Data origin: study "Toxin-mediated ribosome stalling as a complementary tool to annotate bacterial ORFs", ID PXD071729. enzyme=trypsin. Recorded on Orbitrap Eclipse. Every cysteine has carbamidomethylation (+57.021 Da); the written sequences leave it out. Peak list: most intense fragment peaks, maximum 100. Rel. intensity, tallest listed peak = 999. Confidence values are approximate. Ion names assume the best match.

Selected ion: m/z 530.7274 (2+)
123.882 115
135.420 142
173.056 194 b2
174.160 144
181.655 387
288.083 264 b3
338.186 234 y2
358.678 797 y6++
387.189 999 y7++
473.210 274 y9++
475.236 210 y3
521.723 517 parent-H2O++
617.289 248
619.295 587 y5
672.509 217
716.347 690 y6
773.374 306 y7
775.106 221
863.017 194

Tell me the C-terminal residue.
Arginine, i.e. R.

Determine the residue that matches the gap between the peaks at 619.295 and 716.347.
The two peaks differ by 97.052; this matches proline (P), residue mass 97.053.

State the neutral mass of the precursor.
Subtract 1.00728 from the m/z and multiply the result by 2: 1059.440 Da.

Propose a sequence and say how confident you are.
DGDGPGSHYR (prob. 0.99)

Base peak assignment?
m/z 387.189 corresponds to y7++, i.e. the last 7 residues (GPGSHYR), charge 2+.